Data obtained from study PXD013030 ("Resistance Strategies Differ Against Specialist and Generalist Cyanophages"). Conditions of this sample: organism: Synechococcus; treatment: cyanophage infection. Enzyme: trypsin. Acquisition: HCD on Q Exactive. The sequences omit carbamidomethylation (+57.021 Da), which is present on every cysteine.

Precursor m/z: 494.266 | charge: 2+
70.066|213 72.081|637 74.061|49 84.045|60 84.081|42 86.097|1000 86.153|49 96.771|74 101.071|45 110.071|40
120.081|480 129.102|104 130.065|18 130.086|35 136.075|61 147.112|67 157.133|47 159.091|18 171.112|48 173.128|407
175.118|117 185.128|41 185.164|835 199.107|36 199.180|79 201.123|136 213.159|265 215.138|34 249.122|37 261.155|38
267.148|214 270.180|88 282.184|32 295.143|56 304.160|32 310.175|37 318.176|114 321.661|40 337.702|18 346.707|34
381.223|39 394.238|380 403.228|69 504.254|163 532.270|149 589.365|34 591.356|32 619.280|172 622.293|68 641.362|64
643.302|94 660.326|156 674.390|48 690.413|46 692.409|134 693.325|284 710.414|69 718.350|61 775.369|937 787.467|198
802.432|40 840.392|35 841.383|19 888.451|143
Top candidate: VLGVDWGGGK (0.99)
Elemental formula: C45H70N12O13
Theoretical neutral mass: 986.5185 Da
Intensity explained: 52%
Bond coverage: 8 of 9
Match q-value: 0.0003
Order not shown by the fragments: none
Peak labels: 147.11: y1 +K, 261.16: y3 +GG, 318.18: y4 +G, 504.25: y5 +W, 619.28: y6 +D, 718.35: y7 +V, 775.37: y8 +G, 888.45: y9 +L, 213.16: b2 +VL, 270.18: b3 +G, 129.10: y1-18, 130.09: y1-17, 185.16: a2, 171.11: int. LG, 72.08: V immonium, 84.08: K-17 immonium, 86.10: L/I immonium, 159.09: W immonium